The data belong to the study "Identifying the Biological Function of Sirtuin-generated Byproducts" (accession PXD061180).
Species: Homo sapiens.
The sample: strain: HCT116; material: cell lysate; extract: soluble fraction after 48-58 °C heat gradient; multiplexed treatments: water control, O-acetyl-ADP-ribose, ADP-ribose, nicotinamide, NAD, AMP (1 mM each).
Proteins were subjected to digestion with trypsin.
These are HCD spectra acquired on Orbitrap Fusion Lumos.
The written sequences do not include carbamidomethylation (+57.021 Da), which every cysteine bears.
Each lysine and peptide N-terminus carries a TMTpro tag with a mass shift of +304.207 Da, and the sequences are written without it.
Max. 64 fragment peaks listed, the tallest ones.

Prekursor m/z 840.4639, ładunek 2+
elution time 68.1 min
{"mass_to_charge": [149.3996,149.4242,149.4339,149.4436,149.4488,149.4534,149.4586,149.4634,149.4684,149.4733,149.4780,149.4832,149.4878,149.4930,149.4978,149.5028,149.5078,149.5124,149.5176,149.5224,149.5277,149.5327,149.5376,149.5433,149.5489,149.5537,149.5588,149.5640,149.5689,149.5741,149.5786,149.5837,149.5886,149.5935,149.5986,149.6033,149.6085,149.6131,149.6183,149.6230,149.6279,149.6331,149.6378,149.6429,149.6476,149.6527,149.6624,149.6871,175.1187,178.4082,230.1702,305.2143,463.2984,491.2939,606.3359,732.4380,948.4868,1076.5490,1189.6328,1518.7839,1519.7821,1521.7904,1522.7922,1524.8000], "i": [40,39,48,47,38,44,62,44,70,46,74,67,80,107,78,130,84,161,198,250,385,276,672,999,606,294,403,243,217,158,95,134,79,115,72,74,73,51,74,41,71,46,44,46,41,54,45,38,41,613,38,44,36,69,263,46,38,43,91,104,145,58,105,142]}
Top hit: WLQAGVDGFQVR (fair, 70%)
Annotated peaks: {"606.3359": "y5", "1189.6328": "y11", "491.2939": "b1", "732.4380": "b3", "305.2143": "intact tag", "1076.5490": "y10", "175.1187": "y1", "948.4868": "y9", "463.2984": "a1"}